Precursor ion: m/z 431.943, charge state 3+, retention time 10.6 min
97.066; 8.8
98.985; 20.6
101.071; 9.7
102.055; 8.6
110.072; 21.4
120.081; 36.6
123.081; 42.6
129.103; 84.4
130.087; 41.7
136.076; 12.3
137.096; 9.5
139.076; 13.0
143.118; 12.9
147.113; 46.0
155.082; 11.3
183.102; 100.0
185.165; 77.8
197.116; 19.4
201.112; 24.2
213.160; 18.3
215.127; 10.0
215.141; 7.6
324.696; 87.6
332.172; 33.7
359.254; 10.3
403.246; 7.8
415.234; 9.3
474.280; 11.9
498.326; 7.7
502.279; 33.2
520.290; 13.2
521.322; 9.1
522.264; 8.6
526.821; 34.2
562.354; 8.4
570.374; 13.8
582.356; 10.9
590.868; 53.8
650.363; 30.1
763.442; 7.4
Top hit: IGQVRVAPLGRK 0.90
Mods: none
Explained intensity: 28%
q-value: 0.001
Source protein: 3-dehydroquinate synthase (aroB, A0A0K2G9M9)
Precursor neutral mass: 1292.807 Da
Marked peaks: 101.071 (immonium Q), 129.103 (y1-18), 130.087 (y1-17), 143.118 (a2), 147.113 (y1), 498.326 (y9^2+), 562.354 (y10^2+), 570.374 (y5), 582.356 (y11-17^2+), 590.868 (y11^2+)

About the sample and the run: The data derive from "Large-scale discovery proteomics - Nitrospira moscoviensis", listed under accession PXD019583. Biological source: Nitrospira moscoviensis. Experimental condition: strain: M-1; genome: NZ_CP011801.1; material: cells; medium: NOB mineral salts medium with nitrite; setting: membrane bioreactor, steady state; extract: membrane protein fraction (DDM solubilised). For digestion, trypsin was used. The experiment used Q Exactive as its mass spectrometer.